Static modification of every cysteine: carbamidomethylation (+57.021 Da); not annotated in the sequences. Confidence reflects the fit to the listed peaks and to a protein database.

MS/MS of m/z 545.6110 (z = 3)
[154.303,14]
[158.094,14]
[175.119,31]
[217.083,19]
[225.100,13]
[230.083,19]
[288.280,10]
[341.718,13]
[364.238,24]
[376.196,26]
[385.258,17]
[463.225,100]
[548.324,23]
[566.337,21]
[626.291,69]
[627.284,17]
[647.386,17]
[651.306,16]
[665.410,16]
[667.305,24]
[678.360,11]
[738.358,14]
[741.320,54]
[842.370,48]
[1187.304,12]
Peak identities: y4 at 463.225 | y5 at 626.291 | y6 at 741.320 | y7 at 842.370 | y1 at 175.119 | y3 at 376.196 | b3 at 364.238 | b5-H2O at 548.324 | b5 at 566.337 | int TD at 217.083 | b6-H2O at 647.386 | y11-H2O++ at 627.284 | b6 at 665.410 | y1-NH3 at 158.094
Top hit: ILHTTVQTDYSSNR
Conf.: near certain, 99%
Modified residues: none
Elemental formula: C69H111N21O25
Calculated mass: 1633.8060 Da
Mass error: +3.2 ppm
Explained intensity: 75%
Cleavages seen: 9 of 13
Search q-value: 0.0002
Neutral mass: 1633.811 Da

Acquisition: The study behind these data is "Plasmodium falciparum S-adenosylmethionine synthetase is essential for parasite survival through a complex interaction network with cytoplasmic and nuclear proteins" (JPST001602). Sample conditions: organism: Plasmodium falciparum; strain: NF54; extract: streptavidin pull-down of biotinylated proteins; method: nanoLC-MS/MS Orbitrap Exploris 480 DDA positive mode. Digestion protease: trypsin. Precursor fragmentation: HCD.